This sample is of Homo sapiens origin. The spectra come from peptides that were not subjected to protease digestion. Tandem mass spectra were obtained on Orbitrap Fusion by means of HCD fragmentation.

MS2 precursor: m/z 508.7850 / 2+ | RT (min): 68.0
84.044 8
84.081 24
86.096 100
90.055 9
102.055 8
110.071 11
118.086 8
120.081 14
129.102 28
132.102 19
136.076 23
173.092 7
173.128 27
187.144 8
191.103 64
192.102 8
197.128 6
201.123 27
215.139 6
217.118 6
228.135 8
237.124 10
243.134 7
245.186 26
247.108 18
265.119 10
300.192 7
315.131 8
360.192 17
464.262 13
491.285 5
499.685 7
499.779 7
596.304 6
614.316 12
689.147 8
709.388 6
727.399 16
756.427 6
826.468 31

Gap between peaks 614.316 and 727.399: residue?
Measured gap 113.083 versus residue mass 113.084: a match to leucine or isoleucine (L/I).

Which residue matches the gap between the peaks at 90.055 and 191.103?
Peak-to-peak difference 101.048; matches threonine (T), residue mass 101.048.

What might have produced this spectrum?
- SLVQGELVTA (confidence 90%)
- KSPDSVLVTA (confidence 10%)

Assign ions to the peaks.
mz,ion
84.04,E-H2O immonium
86.10,L/I immonium
90.06,y1+
102.06,E immonium
173.09,y2-H2O+
173.13,a2+
191.10,y2+
201.12,b2+
215.14,EL-CO internal
228.14,VQ internal
243.13,EL internal
300.19,b3+
315.13,QGE internal
499.78,prec-H2O++
596.30,b6-H2O+
614.32,b6+
709.39,b7-H2O+
727.40,b7+
826.47,b8+

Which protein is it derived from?
Alpha-adducin (ADD1, P35611), residues 532 to 541.